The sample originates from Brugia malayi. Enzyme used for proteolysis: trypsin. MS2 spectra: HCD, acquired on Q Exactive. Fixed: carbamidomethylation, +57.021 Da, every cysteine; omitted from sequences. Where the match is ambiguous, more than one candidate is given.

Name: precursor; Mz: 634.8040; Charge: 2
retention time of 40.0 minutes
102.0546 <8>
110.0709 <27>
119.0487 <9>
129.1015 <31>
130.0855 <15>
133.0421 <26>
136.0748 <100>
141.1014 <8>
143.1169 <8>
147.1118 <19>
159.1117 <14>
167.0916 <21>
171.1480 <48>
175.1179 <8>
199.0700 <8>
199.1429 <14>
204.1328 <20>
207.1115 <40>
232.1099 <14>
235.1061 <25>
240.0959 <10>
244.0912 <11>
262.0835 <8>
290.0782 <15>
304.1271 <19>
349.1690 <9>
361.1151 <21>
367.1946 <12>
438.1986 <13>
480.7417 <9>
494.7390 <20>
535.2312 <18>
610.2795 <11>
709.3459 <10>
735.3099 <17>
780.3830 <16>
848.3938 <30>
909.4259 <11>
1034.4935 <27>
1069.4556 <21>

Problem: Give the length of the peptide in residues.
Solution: 11 residues in total.

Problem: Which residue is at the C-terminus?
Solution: The residue is lysine (K).

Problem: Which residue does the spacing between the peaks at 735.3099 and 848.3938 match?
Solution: The difference is 113.0839, which corresponds to leucine or isoleucine (L/I), residue mass 113.0841.

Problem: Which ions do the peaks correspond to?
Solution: 102.0546: imm(E) | 129.1015: y1-18 | 130.0855: y1-17 | 136.0748: imm(Y) | 147.1118: y1 | 207.1115: a2 | 235.1061: b2 | 304.1271: b3-18 | 349.1690: y3 | 735.3099: y6 | 848.3938: y7 | 1034.4935: y9

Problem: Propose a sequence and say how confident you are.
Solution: YASVIEQESDK (0.95)
Apparently also in the isolation window: VVCEAVNEYGK [z=2] - 199.1429: b2 | 204.1328: y2 | 367.1946: y3 | 610.2795: y5 | 709.3459: y6 | 780.3830: y7 | 909.4259: y8 | 1069.4556: y9